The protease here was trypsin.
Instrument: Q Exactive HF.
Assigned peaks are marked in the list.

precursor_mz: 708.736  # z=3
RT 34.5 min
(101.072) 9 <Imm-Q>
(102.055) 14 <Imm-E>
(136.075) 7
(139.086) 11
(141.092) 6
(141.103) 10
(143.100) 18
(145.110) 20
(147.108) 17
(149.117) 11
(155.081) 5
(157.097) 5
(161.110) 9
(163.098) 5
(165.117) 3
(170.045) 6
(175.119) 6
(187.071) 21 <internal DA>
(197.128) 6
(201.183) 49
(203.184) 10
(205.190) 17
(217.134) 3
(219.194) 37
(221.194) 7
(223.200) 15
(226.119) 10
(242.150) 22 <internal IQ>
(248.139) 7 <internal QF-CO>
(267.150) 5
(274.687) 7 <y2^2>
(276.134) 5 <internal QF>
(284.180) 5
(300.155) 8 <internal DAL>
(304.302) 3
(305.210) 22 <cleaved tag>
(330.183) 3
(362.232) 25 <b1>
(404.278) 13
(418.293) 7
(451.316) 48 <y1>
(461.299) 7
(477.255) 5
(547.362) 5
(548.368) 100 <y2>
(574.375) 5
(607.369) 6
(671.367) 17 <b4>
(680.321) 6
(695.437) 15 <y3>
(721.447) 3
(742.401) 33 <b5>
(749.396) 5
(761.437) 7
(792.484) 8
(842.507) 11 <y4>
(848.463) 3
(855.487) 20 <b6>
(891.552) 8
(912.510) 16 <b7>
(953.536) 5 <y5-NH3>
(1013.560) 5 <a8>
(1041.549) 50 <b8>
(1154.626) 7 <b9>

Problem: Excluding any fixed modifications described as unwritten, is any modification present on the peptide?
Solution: Yes. To report: an iTRAQ 8-plex tag on the N-terminus and an iTRAQ 8-plex tag on K14.

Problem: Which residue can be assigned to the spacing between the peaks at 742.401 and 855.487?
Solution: The residue mass of leucine or isoleucine (L/I) is 113.084, which matches the gap of 113.086.

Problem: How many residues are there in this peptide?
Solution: It has 14 residues.

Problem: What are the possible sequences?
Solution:
- [iTRAQ8plex]-GPPDALGEIQFFPK[iTRAQ8plex] (confidence 99%)

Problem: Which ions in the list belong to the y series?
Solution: y1, y2, y3 and y4.

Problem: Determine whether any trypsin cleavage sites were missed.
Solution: Zero.